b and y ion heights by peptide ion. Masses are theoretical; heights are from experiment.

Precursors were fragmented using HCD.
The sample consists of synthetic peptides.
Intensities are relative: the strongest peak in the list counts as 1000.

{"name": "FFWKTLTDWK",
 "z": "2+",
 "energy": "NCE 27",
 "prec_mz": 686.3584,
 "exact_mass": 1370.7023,
 "mz_array": [147.113, 295.144, 333.192, 448.219, 481.223, 539.290, 549.267, 612.824, 662.351, 710.366, 763.398, 823.450, 891.493, 1039.525, 1077.573, 1225.604],
 "intensity_array": [210, 280, 1000, 50, 100, 460, 90, 220, 100, 80, 490, 100, 340, 470, 450, 40],
 "ann": ["y1", "b2", "y2", "y3", "b3", "y8^2", "y4", "y9^2", "y5", "b5", "y6", "b6", "y7", "b8", "y8", "b9"]}

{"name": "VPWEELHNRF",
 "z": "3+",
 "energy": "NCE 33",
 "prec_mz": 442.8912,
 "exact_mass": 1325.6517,
 "mz_array": [166.086, 197.128, 287.148, 322.187, 343.690, 408.212, 436.230, 472.733, 512.250, 565.773, 573.289, 614.299, 686.373, 815.416, 944.458, 1130.538],
 "intensity_array": [233, 81, 419, 81, 209, 116, 756, 384, 35, 965, 942, 326, 511, 814, 1000, 256],
 "ann": ["y1", "b2", "y4^2", "y2", "y5^2", "y6^2", "y3", "y7^2", "b4", "y8^2", "y4", "y9^2", "y5", "y6", "y7", "y8"]}

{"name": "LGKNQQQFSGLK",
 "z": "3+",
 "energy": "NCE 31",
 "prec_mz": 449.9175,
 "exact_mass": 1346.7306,
 "mz_array": [147.113, 171.113, 260.197, 271.158, 317.218, 335.188, 399.217, 404.250, 413.251, 541.309, 551.319, 589.320, 617.831, 669.368, 679.377, 797.426, 807.436, 935.495, 1049.537, 1088.548],
 "intensity_array": [310, 80, 80, 80, 150, 100, 30, 420, 50, 80, 480, 160, 1000, 60, 280, 30, 140, 120, 280, 70],
 "ann": ["y1", "b2", "y2", "b5^2", "y3", "b6^2", "b7^2", "y4", "b4", "b5", "y5", "y10^2", "y11^2", "b6", "y6", "b7", "y7", "y8", "y9", "b10"]}

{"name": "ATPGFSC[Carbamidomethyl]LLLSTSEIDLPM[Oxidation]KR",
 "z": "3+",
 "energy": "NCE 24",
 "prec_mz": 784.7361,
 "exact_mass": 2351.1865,
 "mz_array": [173.092, 330.697, 547.302, 703.371, 775.413, 896.471, 939.987, 1013.521, 1042.032, 1090.558],
 "intensity_array": [364, 91, 182, 91, 91, 182, 364, 182, 273, 1000],
 "ann": ["b2", "y5^2", "y4", "y12^2", "y6", "y15^2", "y16^2", "y17^2", "y18^2", "y19^2"]}

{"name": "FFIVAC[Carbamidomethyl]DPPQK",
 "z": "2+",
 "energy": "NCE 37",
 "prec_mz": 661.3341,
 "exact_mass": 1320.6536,
 "mz_array": [147.113, 275.171, 295.144, 372.224, 408.228, 469.277, 744.334, 815.372, 914.440, 1027.524],
 "intensity_array": [90, 30, 410, 160, 60, 1000, 20, 90, 60, 40],
 "ann": ["y1", "y2", "b2", "y3", "b3", "y4", "y6", "y7", "y8", "y9"]}

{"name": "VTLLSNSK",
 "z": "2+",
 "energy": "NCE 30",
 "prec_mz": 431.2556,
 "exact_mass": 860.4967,
 "mz_array": [147.113, 201.123, 234.145, 314.207, 331.198, 348.188, 381.721, 435.220, 548.304, 661.388, 762.436],
 "intensity_array": [200, 440, 120, 50, 20, 160, 30, 620, 740, 1000, 560],
 "ann": ["y1", "b2", "y2", "b3", "y6^2", "y3", "y7^2", "y4", "y5", "y6", "y7"]}

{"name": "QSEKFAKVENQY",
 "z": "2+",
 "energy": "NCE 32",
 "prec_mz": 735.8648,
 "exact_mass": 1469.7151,
 "mz_array": [182.081, 216.098, 310.140, 345.140, 424.183, 473.235, 524.277, 553.225, 581.299, 620.304, 645.328, 652.294, 691.341, 780.389, 819.436, 851.426, 918.504, 998.494, 1047.547, 1126.589, 1161.590, 1255.632, 1342.664],
 "intensity_array": [431, 726, 667, 451, 294, 157, 294, 118, 1000, 274, 471, 137, 902, 608, 118, 745, 235, 902, 314, 627, 294, 274, 118],
 "ann": ["y1", "b2", "y2", "b3", "y3", "b4", "b9^2", "y4", "b10^2", "b5", "b11^2", "y5", "b6", "y6", "b7", "y7", "b8", "y8", "b9", "y9", "b10", "y10", "y11"]}

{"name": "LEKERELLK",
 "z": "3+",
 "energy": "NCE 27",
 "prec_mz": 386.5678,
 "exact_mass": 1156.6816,
 "mz_array": [147.113, 243.134, 260.197, 328.690, 329.716, 371.229, 373.281, 393.211, 394.237, 458.285, 506.295, 522.806, 656.373, 658.425, 785.415, 787.467, 898.499],
 "intensity_array": [280, 170, 70, 20, 20, 60, 20, 50, 130, 930, 70, 1000, 40, 10, 40, 50, 110],
 "ann": ["y1", "b2", "y2", "b5^2", "y5^2", "b3", "y3", "b6^2", "y6^2", "y7^2", "b8^2", "y8^2", "b5", "y5", "b6", "y6", "b7"]}

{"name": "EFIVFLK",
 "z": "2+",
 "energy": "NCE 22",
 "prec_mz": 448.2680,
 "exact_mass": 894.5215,
 "mz_array": [147.113, 260.197, 277.118, 310.213, 383.747, 390.202, 407.265, 506.334, 619.418, 766.486],
 "intensity_array": [120, 180, 80, 200, 20, 10, 1000, 740, 350, 20],
 "ann": ["y1", "y2", "b2", "y5^2", "y6^2", "b3", "y3", "y4", "y5", "y6"]}

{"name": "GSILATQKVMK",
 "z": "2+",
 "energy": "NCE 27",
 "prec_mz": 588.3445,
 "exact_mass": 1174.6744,
 "mz_array": [258.145, 278.153, 371.229, 377.222, 442.266, 459.776, 516.318, 633.375, 734.423, 805.460, 898.536, 918.544, 1029.576],
 "intensity_array": [500, 188, 125, 62, 62, 438, 250, 62, 562, 1000, 188, 562, 125],
 "ann": ["b3", "y2", "b4", "y3", "b5", "y8^2", "y9^2", "y5", "y6", "y7", "b9", "y8", "b10"]}

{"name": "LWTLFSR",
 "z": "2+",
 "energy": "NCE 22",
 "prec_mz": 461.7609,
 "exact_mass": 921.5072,
 "mz_array": [175.119, 262.151, 300.171, 401.218, 405.219, 409.219, 522.303, 623.351, 809.430],
 "intensity_array": [20, 20, 380, 60, 40, 110, 120, 1000, 100],
 "ann": ["y1", "y2", "b2", "b3", "y6^2", "y3", "y4", "y5", "y6"]}

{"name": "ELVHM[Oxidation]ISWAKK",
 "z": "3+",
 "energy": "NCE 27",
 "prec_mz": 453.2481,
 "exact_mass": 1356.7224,
 "mz_array": [147.113, 173.626, 243.134, 266.666, 275.208, 310.182, 346.245, 366.724, 370.194, 413.710, 440.241, 479.261, 508.771, 532.324, 558.305, 606.316, 614.847, 619.356, 626.297, 732.440, 739.381, 826.413, 879.476],
 "intensity_array": [200, 20, 90, 100, 190, 140, 460, 20, 200, 10, 110, 20, 780, 1000, 710, 130, 110, 650, 40, 70, 20, 10, 90],
 "ann": ["y1", "y3^2", "b2", "y4^2", "y2", "y5^2", "y3", "y6^2", "b6^2", "b7^2", "y7^2", "b4", "y8^2", "y4", "y9^2", "b10^2", "y10^2", "y5", "b5", "y6", "b6", "b7", "y7"]}

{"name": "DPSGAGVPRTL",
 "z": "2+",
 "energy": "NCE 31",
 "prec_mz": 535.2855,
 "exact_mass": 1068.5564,
 "mz_array": [132.102, 213.087, 300.119, 357.140, 357.219, 389.251, 428.178, 477.772, 485.199, 486.303, 584.267, 585.372, 642.393, 713.430, 770.452, 837.421, 857.484],
 "intensity_array": [10, 320, 240, 130, 10, 30, 240, 240, 150, 990, 130, 140, 1000, 350, 840, 10, 720],
 "ann": ["y1", "b2", "b3", "b4", "y7^2", "y3", "b5", "y10^2", "b6", "y4", "b7", "y5", "y6", "y7", "y8", "b9", "y9"]}

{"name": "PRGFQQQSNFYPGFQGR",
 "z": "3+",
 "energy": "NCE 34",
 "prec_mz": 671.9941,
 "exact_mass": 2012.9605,
 "mz_array": [175.119, 232.140, 254.161, 293.658, 331.174, 357.688, 360.199, 412.706, 421.717, 458.251, 465.233, 507.267, 522.255, 564.289, 586.310, 586.778, 595.789, 661.342, 714.368, 824.405, 842.427, 929.459, 971.473, 1043.502, 1085.516, 1172.548, 1190.570, 1353.633],
 "intensity_array": [40, 30, 40, 30, 180, 60, 30, 30, 50, 40, 30, 40, 70, 190, 130, 20, 70, 1000, 110, 140, 60, 20, 60, 80, 40, 50, 40, 20],
 "ann": ["y1", "y2", "b2", "b5^2", "y6^2", "b6^2", "y3", "y7^2", "b7^2", "b4", "b8^2", "y4", "b9^2", "y5", "b5", "y10^2", "b10^2", "y6", "b6", "y7", "b7", "b8", "y8", "b9", "y9", "y10", "b10", "b11"]}